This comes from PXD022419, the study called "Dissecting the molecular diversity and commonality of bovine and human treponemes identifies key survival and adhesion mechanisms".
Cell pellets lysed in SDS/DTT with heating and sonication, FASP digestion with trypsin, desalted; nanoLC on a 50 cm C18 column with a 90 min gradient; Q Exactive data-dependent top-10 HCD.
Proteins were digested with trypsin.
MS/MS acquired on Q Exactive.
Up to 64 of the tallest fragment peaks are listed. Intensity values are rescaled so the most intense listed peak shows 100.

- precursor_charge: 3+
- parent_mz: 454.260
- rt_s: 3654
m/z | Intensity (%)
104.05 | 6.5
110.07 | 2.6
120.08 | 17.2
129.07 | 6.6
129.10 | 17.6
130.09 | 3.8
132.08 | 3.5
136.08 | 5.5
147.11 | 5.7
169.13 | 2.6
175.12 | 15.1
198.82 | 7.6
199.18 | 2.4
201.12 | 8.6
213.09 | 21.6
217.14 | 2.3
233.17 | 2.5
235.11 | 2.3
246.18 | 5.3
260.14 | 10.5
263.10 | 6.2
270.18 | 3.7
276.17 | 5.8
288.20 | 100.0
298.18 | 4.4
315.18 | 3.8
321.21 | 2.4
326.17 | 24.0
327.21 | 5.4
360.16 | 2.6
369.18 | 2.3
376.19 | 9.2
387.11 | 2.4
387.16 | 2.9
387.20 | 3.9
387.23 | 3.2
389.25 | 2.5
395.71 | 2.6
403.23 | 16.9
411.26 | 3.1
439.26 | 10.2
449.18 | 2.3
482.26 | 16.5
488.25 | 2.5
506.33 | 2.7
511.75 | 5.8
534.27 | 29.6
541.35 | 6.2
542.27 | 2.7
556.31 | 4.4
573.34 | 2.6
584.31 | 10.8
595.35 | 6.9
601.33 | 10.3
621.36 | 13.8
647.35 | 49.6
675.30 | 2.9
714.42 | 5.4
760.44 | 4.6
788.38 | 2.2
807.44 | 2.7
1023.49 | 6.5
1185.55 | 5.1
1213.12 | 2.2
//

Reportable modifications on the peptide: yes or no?
None.

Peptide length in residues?
It contains 11 residues.

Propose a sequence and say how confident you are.
FKPDILLMDIR [confident, 99%]

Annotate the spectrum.
M immonium at 104.05, F immonium at 120.08, y1 at 175.12, int(PD) at 213.09, b2 at 276.17, y2 at 288.20, y5-H2O²⁺ at 315.18, int(PDI) at 326.17, int(LMD) at 360.16, y3 at 403.23, int(PDIL) at 439.26, b4 at 488.25, y4 at 534.27, a5 at 573.34, b5-NH3 at 584.31, b5 at 601.33, y5 at 647.35, b6 at 714.42, y6 at 760.44

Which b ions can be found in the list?
b2, b4, b5 and b6.

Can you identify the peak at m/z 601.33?
That's b5 at m/z 601.33, in other words the first 5 residues (FKPDI), charge 1+.

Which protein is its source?
Response regulator receiver domain protein (FUT82_15290, A0A0B7GZ95, Treponema phagedenis), residues 44 to 54.